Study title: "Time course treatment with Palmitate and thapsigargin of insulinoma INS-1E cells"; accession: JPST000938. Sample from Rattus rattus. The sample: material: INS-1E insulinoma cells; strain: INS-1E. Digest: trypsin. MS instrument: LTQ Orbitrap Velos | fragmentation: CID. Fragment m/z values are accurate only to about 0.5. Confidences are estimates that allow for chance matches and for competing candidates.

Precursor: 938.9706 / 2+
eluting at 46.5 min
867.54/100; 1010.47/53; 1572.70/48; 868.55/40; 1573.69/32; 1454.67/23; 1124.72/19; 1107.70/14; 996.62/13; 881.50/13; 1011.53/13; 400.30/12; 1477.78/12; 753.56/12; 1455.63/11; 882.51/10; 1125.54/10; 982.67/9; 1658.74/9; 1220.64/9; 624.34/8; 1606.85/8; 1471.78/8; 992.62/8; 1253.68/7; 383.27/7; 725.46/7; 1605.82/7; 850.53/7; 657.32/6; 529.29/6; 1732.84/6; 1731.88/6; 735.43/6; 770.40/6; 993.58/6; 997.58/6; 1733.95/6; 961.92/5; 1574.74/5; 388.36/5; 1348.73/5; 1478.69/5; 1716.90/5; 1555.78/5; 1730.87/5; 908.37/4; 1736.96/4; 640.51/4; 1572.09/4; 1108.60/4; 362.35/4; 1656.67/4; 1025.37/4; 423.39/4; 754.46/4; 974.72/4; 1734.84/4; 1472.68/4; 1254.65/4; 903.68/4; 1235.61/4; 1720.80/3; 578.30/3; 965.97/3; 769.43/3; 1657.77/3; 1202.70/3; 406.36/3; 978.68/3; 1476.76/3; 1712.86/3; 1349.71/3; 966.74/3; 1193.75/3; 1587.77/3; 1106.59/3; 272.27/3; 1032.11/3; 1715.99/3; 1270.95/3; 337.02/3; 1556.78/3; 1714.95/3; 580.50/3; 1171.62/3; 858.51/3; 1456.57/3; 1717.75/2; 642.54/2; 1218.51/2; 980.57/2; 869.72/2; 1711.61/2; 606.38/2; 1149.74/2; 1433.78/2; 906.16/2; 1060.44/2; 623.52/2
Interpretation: [+304.2054]-TW[+31.9898]EQEPLQEQPR
Reliability: fairly high
Calculated mass: 1875.9270 Da; Backbone bonds with an ion: 10 of 11; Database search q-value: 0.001; Source protein: Lipolysis-stimulated lipoprotein receptor (Lsr, Q9WU74); Protein positions: 413-424; Measured neutral mass: 1875.927 Da; Order not shown by the fragments: P11-R12
Fragment matches:
  272.27 y_2+
  383.27 y_3-NH3+
  400.30 y_3+
  406.36 b_1+
  529.29 y_4+
  606.38 b_2-H2O+
  624.34 b_2+
  657.32 y_5+
  725.46 a_3+
  735.43 b_3-H2O+
  753.56 b_3+
  754.46 b_3+ isotope
  770.40 y_6+
  850.53 y_7-NH3+
  867.54 y_7+
  868.55 y_7+ isotope
  881.50 b_4+
  982.67 a_5+
  992.62 b_5-H2O+
  996.62 y_8+
  997.58 y_8+ isotope
  1010.47 b_5+
  1011.53 b_5+ isotope
  1106.59 y_9-H2O+
  1107.70 b_6+ or y_9-NH3+
  1124.72 y_9+
  1125.54 y_9+ isotope
  1202.70 b_7-H2O+
  1220.64 b_7+
  1235.61 y_10-H2O+
  1253.68 y_10+
  1254.65 y_10+ isotope
  1348.73 b_8+
  1349.71 b_8+ isotope
  1454.67 y_11-NH3+
  1455.63 y_11-NH3+ isotope
  1471.78 y_11+
  1472.68 y_11+ isotope
  1477.78 b_9+
  1478.69 b_9+ isotope
  1587.77 b_10-H2O+
  1605.82 b_10+
  1606.85 b_10+ isotope